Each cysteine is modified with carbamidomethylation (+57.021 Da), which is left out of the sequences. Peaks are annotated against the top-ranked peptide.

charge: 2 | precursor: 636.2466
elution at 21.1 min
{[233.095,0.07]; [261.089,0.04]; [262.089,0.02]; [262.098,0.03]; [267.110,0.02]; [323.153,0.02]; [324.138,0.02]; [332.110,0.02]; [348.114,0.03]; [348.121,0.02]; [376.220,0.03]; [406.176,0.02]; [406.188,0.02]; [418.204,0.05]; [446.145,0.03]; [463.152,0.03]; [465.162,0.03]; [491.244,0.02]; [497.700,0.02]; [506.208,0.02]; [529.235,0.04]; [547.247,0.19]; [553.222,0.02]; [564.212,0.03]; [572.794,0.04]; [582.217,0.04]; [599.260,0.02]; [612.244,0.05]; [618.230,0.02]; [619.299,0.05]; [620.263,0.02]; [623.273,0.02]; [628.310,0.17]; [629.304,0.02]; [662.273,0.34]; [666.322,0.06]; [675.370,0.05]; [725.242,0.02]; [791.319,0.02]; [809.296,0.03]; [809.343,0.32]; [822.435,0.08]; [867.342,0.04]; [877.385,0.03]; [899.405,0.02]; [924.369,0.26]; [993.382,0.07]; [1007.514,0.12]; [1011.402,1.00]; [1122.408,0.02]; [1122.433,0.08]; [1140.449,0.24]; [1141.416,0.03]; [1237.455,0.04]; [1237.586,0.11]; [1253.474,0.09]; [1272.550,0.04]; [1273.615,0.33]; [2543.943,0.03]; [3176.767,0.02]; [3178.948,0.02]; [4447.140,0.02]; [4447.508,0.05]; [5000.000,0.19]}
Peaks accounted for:
418.204: y3+ +NER
547.247: y4+ +E
662.273: y5+ +D
809.343: y6+ +F
924.369: y7+ +D
1011.402: y8+ +S
506.208: y8++
1140.449: y9+ +E
261.089: b2+ +ME
348.121: b3+ +S
463.152: b4+ +D
725.242: b6+ +FD
529.235: y4-H2O+
791.319: y6-H2O+
993.382: y8-H2O+
497.700: y8-NH3++
1122.433: y9-H2O+
233.095: a2+
332.110: internal ESD
465.162: internal SDFD
Candidate: MESDFDENER
How sure: 99%
Chemical formula: C50H74N14O23S | Intensity explained: 57% | Bond coverage: 7 of 9 | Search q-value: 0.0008 | Measured neutral mass: 1270.479 Da | Residues whose order the peaks leave open: N8-R10

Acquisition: Biological source: Adineta vaga. Sample details: material: whole animal soluble protein extract. Digestion of the proteins employed trypsin. Spectra from timsTOF Pro.